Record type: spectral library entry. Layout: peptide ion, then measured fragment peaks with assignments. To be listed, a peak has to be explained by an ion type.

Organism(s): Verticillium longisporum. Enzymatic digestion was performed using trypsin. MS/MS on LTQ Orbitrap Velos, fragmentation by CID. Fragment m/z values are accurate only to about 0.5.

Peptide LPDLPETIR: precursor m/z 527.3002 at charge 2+
[183.19,2] "a2"
[211.24,3] "b2"
[326.13,16] "b3"
[389.42,4] "y3"
[411.37,12] "a4"
[439.18,18] "b4"
[440.13,4] "b4 isotope"
[470.98,100] "y8 2+"
[508.46,3] "a5"
[615.44,81] "y5"
[616.46,11] "y5 isotope"
[665.41,2] "b6"
[728.49,13] "y6"
[729.59,2] "y6 isotope"
[843.50,29] "y7"
[844.48,6] "y7 isotope"
[940.70,4] "y8"
[941.68,1] "y8 isotope"
Posterior probability: 0.99

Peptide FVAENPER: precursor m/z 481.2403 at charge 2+
[219.21,15] "a2"
[247.02,19] "b2"
[401.41,11] "y3"
[515.41,16] "y4"
[561.37,4] "b5"
[644.43,12] "y5"
[715.52,100] "y6"
[814.60,2] "y7"
Posterior probability: 0.99

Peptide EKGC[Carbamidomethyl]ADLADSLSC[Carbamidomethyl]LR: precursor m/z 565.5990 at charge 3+
[288.32,5] "y2"
[416.82,8] "y7-H2O 2+"
[423.22,8] "b8 2+"
[448.36,21] "y3"
[475.02,9] "b4"
[480.78,6] "b9 2+"
[515.23,9] "b10-H2O 2+"
[524.17,15] "b10 2+"
[535.32,100] "y4"
[546.43,9] "b5"
[571.81,9] "b11-H2O 2+"
[580.87,27] "b11 2+"
[624.27,13] "b12 2+"
[648.41,14] "y5"
[661.27,4] "b6"
[735.58,6] "y6"
[761.19,9] "b14 2+"
[774.42,4] "b7"
[845.54,7] "b8"
[850.47,13] "y7"
Posterior probability: 0.99